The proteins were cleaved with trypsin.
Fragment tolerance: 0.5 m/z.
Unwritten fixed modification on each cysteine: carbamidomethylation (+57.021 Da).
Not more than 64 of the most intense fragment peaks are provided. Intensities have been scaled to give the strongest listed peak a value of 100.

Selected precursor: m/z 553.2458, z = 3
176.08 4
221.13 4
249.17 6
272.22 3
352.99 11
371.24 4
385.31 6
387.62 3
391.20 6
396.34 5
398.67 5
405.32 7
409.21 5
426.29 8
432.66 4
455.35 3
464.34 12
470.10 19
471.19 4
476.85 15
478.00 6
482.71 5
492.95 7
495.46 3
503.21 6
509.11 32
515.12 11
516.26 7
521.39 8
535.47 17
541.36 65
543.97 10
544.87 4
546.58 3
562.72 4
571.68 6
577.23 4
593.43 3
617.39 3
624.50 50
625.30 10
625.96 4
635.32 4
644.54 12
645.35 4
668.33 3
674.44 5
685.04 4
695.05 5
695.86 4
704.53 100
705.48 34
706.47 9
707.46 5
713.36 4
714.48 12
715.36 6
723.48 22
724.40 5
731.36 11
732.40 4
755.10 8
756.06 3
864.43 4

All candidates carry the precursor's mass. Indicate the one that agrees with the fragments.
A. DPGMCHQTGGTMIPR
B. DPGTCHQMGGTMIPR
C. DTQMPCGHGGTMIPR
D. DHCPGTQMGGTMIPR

B

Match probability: 99%
Peak assignments: 272.22 -> y2, 385.31 -> y3, 617.39 -> y5, 674.44 -> y6, 731.36 -> y7, 644.54 -> y11++, 723.48 -> y13++, 515.12 -> y14+++, 371.24 -> b4, 668.33 -> b6, 398.67 -> b7++, 464.34 -> b8++, 521.39 -> b10++, 509.11 -> y14-H2O+++, 714.48 -> y13-H2O++ or y7-NH3, 732.40 -> y7 isotope